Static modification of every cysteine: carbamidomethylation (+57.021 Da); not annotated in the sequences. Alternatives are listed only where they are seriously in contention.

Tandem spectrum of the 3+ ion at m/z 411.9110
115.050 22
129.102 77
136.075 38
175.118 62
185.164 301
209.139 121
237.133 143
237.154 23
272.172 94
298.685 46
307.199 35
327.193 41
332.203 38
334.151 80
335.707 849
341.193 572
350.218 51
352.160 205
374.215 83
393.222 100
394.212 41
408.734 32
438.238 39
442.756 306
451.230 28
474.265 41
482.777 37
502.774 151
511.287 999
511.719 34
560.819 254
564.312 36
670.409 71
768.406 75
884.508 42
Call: LVHVDK[GG]RPR, 0.99
Modifications: a diglycine remnant of ubiquitin on K6; Chemical formula: C53H92N20O14; Precursor error: +0.8 ppm; Backbone bonds with an ion: 7 of 8; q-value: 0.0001; From protein: Titin (Ttn, A2ASS6); Measured neutral mass: 1232.711 Da; Residues whose order the peaks leave open: K6-R7
Fragment matches: 511.287: y7++, 335.707: y4++, 341.193: y7+++, 442.756: y6++, 185.164: a2+, 560.819: y8++, 352.160: HVD internal, 502.774: y7-NH3++, 237.133: VH internal, 209.139: VH-CO internal, 393.222: y5++, 272.172: y2+, 374.215: y8+++, 768.406: y5-NH3+, 670.409: y4+, 175.118: y1+, 350.218: b3+, 884.508: y6+, 327.193: y4-NH3++, 564.312: b5+, 451.230: VHVD internal

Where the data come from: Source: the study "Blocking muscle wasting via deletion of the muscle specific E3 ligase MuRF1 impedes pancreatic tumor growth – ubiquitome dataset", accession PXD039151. This sample is of Mus musculus origin. Experimental condition: material: tibialis anterior muscle (pooled); extract: diGly (K-ε-GG) ubiquitin remnant peptide enrichment. Cleaved with trypsin. Instrument used: Orbitrap Fusion Lumos. Fragmentation used: HCD.